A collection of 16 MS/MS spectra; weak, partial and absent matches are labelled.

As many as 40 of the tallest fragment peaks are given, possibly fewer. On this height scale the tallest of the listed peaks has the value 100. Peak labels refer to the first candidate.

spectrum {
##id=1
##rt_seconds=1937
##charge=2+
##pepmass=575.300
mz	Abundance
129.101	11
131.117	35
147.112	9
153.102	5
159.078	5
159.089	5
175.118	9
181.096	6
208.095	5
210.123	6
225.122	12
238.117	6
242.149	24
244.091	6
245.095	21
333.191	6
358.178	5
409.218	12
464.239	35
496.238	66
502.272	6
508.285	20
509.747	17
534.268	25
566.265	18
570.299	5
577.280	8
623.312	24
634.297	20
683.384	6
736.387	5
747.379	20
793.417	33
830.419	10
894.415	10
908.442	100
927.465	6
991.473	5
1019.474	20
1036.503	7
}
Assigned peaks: 175.118: y1; 409.218: y3; 508.285: y4; 623.312: y5; 793.417: y7; 908.442: y8; 1036.503: y9; 242.149: b2; 1019.474: y9-NH3; 509.747: y9-H2O++; 225.122: b2-NH3; 244.091: internal-QD
Possible peptides:
#1 LQDGLDVAYR (confidence 0.99)
Modifications: none
Formula: C50H80N14O17
Observed mass: 1148.585 Da
Order taken from the database: G4-L5, A8-Y9

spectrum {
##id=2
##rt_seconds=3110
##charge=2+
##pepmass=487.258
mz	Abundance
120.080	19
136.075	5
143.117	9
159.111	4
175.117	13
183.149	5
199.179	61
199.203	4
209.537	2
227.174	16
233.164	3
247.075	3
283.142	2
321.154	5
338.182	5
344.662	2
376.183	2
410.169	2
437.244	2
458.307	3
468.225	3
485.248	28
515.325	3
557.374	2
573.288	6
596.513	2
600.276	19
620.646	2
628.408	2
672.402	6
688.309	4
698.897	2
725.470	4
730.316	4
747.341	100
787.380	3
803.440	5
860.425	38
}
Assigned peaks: 175.117: y1; 338.182: y2; 485.248: y3; 600.276: y4; 747.341: y5; 860.425: y6; 227.174: b2; 321.154: y2-NH3; 468.225: y3-NH3; 730.316: y5-NH3; 199.179: a2; 376.183: internal-LFD; 410.169: internal-FDF; 120.080: imm F; 136.075: imm Y
Possible peptides:
#1 ILFDFYR (confidence 0.90)
Modifications: none
Formula: C49H68N10O11
Observed mass: 972.501 Da
Order taken from the database: none

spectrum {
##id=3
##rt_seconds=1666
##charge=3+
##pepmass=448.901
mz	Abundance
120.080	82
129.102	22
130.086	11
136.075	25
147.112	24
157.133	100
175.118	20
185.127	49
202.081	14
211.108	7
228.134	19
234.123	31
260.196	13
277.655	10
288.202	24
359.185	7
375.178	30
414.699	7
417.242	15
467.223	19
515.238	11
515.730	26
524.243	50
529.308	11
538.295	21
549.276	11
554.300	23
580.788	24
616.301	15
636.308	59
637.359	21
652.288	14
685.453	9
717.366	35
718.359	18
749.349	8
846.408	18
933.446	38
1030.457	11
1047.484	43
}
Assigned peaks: 175.118: y1; 288.202: y2; 417.242: y3; 554.300: y4; 277.655: y4++; 717.366: y5; 359.185: y5++; 846.408: y6; 933.446: y7; 467.223: y7++; 1047.484: y8; 524.243: y8++; 580.788: y9++; 616.301: y10++; 185.127: b2; 414.699: y6-H2O++; 1030.457: y8-NH3; 515.238: y8-H2O++; 515.730: y8-NH3++; 157.133: a2; 202.081: internal-NS; 228.134: internal-IN; 136.075: imm Y
Possible peptides:
#1 LAINSEYHELR (confidence 0.99)
Modifications: none
Formula: C59H93N17O19
Observed mass: 1343.681 Da
Order taken from the database: none

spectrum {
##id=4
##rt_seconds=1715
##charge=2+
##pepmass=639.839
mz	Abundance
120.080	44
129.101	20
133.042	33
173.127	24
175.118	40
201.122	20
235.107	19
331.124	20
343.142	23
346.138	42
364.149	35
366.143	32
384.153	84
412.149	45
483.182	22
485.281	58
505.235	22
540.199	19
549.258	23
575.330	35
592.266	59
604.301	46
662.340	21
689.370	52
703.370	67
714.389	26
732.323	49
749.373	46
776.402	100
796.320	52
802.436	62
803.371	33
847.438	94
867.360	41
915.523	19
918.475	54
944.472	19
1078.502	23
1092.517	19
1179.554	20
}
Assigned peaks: 604.301: y6; 703.370: y7; 802.436: y8; 915.523: y9; 235.107: b2; 364.149: b3; 129.101: y1-H2O; 346.138: b3-H2O; 944.472: b9-NH3; 120.080: imm F
Possible peptides:
#1 FSEIVVSQANGK (confidence 0.90)
Modifications: none
Formula: C56H91N15O19
Observed mass: 1277.663 Da
Order taken from the database: F1-S2, S7-K12

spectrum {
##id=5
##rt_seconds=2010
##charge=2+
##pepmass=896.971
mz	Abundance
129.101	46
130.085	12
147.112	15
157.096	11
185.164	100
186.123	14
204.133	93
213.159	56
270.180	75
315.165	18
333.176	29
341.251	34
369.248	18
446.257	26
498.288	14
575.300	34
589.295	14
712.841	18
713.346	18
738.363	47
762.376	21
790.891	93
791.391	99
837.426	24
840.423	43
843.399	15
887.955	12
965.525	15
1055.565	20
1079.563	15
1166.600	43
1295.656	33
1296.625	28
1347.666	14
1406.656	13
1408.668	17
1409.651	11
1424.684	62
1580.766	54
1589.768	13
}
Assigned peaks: 147.112: y1; 204.133: y2; 333.176: y3; 446.257: y4; 575.300: y5; 738.363: y6; 837.426: y7; 965.525: y8; 1079.563: y9; 1166.600: y10; 1295.656: y11; 1424.684: y12; 712.841: y12++; 762.376: y13++; 1580.766: y14; 790.891: y14++; 840.423: y15++; 213.159: b2; 270.180: b3; 369.248: b4; 498.288: b5; 1055.565: b10; 1347.666: b12; 129.101: y1-H2O; 130.085: y1-NH3; 186.123: y2-H2O; 315.165: y3-H2O; 1406.656: y12-H2O; 185.164: a2; 341.251: a4; 887.955: parent-H2O++; 157.096: internal-VG; 713.346: y12++ iso1; 791.391: y14++ iso1
Possible peptides:
#1 IVGVEESNKVYELEGK (confidence 0.99)
Modifications: none
Formula: C79H129N19O28
Observed mass: 1791.927 Da
Order taken from the database: none

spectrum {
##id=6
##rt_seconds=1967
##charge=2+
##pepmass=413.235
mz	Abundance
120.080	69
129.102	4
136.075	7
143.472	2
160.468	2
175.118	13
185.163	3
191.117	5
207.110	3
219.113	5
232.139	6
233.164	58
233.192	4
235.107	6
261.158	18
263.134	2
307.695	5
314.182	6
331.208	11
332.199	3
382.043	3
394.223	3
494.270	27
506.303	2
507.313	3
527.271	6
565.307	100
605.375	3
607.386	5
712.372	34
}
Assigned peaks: 175.118: y1; 232.139: y2; 331.208: y3; 494.270: y4; 565.307: y5; 712.372: y6; 261.158: b2; 332.199: b3; 314.182: b3-H2O; 233.164: a2; 191.117: internal-FA-CO; 207.110: internal-AY-CO; 219.113: internal-FA; 235.107: internal-AY; 120.080: imm F; 136.075: imm Y
Possible peptides:
#1 LFAYVGR (confidence 0.99)
Modifications: none
Formula: C40H60N10O9
Observed mass: 824.455 Da
Order taken from the database: none

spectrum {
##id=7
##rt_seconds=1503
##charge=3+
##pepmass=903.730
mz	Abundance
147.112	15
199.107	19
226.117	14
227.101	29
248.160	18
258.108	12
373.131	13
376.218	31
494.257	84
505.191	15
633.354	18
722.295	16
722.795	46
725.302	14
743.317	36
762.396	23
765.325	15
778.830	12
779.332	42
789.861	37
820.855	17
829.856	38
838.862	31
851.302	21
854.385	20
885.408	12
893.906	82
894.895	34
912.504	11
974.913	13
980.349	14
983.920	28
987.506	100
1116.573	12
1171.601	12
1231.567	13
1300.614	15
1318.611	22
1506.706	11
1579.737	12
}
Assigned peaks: 147.112: y1; 376.218: y4; 633.354: y7; 762.396: y8; 987.506: y10; 494.257: y10++; 1231.567: y12; 1318.611: y13; 983.920: y19++; 743.317: b8; 974.913: y19-H2O++; 725.302: b8-H2O; 199.107: internal-EP-CO; 226.117: internal-PQ; 227.101: internal-EP; 258.108: internal-QE; 373.131: internal-DGEA
Possible peptides:
#1 LDGEAAGEPM[Oxidation]DTSTSDEPQESAVSAAK (confidence 0.90)
Modifications: oxidation on M10
Formula: C108H173N29O50S
Observed mass: 2708.168 Da
Order taken from the database: L1-E8, P9-T14, D16-E17, P18-Q19, S21-V23, S24-A26

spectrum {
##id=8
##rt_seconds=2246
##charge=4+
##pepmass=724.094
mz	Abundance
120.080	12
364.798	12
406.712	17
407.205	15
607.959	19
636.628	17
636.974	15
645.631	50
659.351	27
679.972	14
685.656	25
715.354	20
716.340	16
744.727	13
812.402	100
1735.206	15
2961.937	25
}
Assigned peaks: 715.354: y5; 812.402: y6; 406.712: y6++; 659.351: b5; 645.631: b17+++; 120.080: imm F
Possible peptides:
#1 RPIYEPTAENGHFGHNNFPWEQPR (confidence 0.60)
Observed mass: 2892.347 Da

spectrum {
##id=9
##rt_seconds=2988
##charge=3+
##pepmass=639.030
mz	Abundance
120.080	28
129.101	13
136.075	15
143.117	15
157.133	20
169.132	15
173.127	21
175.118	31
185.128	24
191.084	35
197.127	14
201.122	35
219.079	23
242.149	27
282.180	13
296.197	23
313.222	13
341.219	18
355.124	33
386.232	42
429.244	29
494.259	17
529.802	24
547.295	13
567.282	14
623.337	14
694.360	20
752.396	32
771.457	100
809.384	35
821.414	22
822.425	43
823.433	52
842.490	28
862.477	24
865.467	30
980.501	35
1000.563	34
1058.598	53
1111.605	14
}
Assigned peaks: 771.457: y7; 386.232: y7++; 842.490: y8; 1000.563: y10; 201.122: b2; 129.101: y1-H2O; 296.197: b3-H2O; 173.127: a2; 282.180: internal-PAI
Possible peptides:
#1 LSIVTSSVQSAAPAIETLK (confidence 0.60)
Observed mass: 1914.068 Da

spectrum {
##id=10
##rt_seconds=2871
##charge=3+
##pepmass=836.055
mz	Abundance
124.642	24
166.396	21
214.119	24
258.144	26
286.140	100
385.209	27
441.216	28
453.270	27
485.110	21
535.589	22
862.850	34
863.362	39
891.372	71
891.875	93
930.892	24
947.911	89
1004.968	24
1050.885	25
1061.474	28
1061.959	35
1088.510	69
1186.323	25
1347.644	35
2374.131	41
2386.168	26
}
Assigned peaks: 441.216: y3; 1088.510: y9; 1347.644: y12; 862.850: y15++; 891.372: y16++; 947.911: y17++; 1061.474: y19++; 286.140: b3; 385.209: b4; 2374.131: y22-NH3; 258.144: a3; 214.119: internal-VN; 891.875: y16++ iso1
Possible peptides:
#1 DGLVNIIGGC[Carbamidomethyl]C[Carbamidomethyl]GTTPDHINAMYK (confidence 0.90)
Modifications: carbamidomethylation on C10 and carbamidomethylation on C11
Formula: C105H168N30O35S3
Observed mass: 2505.143 Da
Order taken from the database: D1-L3, N5-I6, G9-C11, G12-T14, P15-A20, M21-K23

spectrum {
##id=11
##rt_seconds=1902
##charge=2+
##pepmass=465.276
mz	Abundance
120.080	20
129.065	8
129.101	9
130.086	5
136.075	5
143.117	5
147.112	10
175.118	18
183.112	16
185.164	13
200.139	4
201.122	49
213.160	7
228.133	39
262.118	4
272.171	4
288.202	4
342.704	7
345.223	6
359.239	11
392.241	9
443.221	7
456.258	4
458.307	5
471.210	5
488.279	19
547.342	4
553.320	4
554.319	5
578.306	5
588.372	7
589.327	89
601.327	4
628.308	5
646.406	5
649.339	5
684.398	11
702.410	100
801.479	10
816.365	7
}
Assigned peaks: 175.118: y1; 288.202: y2; 359.239: y3; 488.279: y4; 589.327: y5; 702.410: y6; 801.479: y7; 129.065: b2; 228.133: b3; 684.398: y6-H2O; 342.704: y6-H2O++; 392.241: y7-H2O++; 200.139: a3; 185.164: internal-VL-CO; 213.160: internal-VL
Possible peptides:
#1 GAVLTEALR (confidence 0.99)
Modifications: none
Formula: C40H72N12O13
Observed mass: 928.537 Da
Order taken from the database: G1-A2

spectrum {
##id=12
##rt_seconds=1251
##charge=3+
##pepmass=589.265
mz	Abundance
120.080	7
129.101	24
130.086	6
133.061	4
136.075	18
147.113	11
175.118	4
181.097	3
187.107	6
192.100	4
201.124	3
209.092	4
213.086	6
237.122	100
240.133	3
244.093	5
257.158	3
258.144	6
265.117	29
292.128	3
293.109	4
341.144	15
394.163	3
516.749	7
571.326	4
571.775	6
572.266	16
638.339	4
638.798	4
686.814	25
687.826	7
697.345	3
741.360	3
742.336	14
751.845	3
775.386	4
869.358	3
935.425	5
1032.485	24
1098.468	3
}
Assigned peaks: 147.113: y1; 638.339: y5; 935.425: y7; 1032.485: y8; 516.749: y8++; 686.814: y11++; 265.117: b2; 394.163: b3; 129.101: y1-H2O; 130.086: y1-NH3; 257.158: y2-H2O; 258.144: y2-NH3; 571.775: y9-H2O++; 572.266: y9-NH3++; 742.336: y12-H2O++; 237.122: a2; 201.124: internal-SL; 213.086: internal-PD; 244.093: internal-DQ; 292.128: internal-YQ; 293.109: internal-YE; 341.144: internal-PDQ; 136.075: imm Y
Possible peptides:
#1 TYEPDQPC[Carbamidomethyl]HSLYQK (confidence 0.90)
Modifications: carbamidomethylation on C8
Formula: C77H112N20O26S
Observed mass: 1764.773 Da
Order taken from the database: T1-Y2, P4-Q6, C8-H9, S10-Q13

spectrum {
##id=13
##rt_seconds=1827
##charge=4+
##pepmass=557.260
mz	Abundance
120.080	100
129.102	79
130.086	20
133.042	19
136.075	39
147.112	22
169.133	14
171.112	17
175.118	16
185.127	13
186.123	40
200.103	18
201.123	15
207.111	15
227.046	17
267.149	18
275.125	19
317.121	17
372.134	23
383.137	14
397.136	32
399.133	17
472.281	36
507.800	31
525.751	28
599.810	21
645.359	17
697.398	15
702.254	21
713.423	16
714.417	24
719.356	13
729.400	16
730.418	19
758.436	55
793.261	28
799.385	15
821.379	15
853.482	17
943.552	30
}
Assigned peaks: 147.112: y1; 697.398: y6; 853.482: y8; 275.125: b2; 317.121: b5++; 793.261: b6; 397.136: b6++; 129.102: y1-H2O; 130.086: y1-NH3; 599.810: y11-NH3++; 372.134: b3-NH3; 120.080: imm F; 133.042: imm C(cam); 136.075: imm Y
Possible peptides:
#1 HHNDEC[Carbamidomethyl]FAQYAGVSHNVLK (confidence 0.90)
Modifications: carbamidomethylation on C6
Formula: C96H140N30O30S
Observed mass: 2225.011 Da
Order taken from the database: N3-E5, F7-A11, G12-V13, S14-L18

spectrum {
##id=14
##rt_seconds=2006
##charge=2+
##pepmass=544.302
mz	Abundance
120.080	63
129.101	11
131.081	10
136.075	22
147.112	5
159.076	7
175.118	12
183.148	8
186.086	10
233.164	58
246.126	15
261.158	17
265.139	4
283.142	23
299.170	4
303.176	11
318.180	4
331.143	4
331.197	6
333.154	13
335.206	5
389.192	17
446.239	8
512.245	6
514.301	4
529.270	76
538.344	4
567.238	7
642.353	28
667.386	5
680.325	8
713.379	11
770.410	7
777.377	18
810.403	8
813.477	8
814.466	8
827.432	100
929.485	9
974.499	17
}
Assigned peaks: 175.118: y1; 303.176: y2; 529.270: y4; 265.139: y4++; 642.353: y5; 770.410: y6; 827.432: y7; 974.499: y8; 261.158: b2; 318.180: b3; 446.239: b4; 512.245: y4-NH3; 810.403: y7-NH3; 233.164: a2; 186.086: internal-GQ; 299.170: internal-GQL; 333.154: internal-FGQ; 120.080: imm F
Possible peptides:
#1 LFGQLPEQR (confidence 0.90)
Modifications: none
Formula: C49H78N14O14
Observed mass: 1086.589 Da
Order taken from the database: P6-E7

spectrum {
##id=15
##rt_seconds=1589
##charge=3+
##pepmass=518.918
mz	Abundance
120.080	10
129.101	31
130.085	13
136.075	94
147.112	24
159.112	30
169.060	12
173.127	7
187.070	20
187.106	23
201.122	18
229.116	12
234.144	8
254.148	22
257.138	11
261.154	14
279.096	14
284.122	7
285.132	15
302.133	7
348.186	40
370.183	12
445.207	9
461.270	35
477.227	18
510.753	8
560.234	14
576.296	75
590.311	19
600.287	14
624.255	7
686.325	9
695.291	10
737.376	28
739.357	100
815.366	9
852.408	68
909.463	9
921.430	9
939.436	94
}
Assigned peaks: 147.112: y1; 686.325: y5; 815.366: y6; 600.287: y10++; 285.132: b2; 129.101: y1-H2O; 130.085: y1-NH3; 257.138: a2; 120.080: imm F
Possible peptides:
#1 HFAPSSLEHC[Carbamidomethyl]IEK (confidence 0.90)
Modifications: carbamidomethylation on C10
Formula: C68H103N19O21S
Observed mass: 1553.732 Da
Order taken from the database: H1-F2, P4-L7, H9-E12

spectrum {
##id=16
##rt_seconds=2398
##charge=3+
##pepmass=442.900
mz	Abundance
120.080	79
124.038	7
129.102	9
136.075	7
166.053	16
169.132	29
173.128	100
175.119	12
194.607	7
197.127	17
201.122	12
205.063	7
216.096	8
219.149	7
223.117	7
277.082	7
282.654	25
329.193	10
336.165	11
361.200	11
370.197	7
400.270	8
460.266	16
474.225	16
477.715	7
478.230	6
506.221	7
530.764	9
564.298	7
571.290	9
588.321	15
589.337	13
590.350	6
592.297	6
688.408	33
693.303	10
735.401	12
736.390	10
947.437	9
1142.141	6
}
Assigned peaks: 175.119: y1; 361.200: y2; 460.266: y3; 588.321: y4; 735.401: y5; 194.607: b3++; 223.117: b4++; 592.297: b5; 571.290: y4-NH3; 370.197: b3-H2O; 120.080: imm F
Possible peptides:
#1 HIHGFFQVWR (confidence 0.99)
Modifications: none
Formula: C65H87N19O12
Observed mass: 1325.678 Da
Order taken from the database: H1-H3

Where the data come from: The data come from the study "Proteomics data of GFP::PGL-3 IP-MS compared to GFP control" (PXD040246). In terms of species, the sample is from Caenorhabditis elegans. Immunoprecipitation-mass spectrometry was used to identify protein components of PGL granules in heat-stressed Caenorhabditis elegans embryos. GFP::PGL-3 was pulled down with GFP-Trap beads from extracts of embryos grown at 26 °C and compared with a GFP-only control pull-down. Proteins were subjected to digestion with trypsin. Spectra were acquired by HCD fragmentation; the instrument was Orbitrap Exploris 480.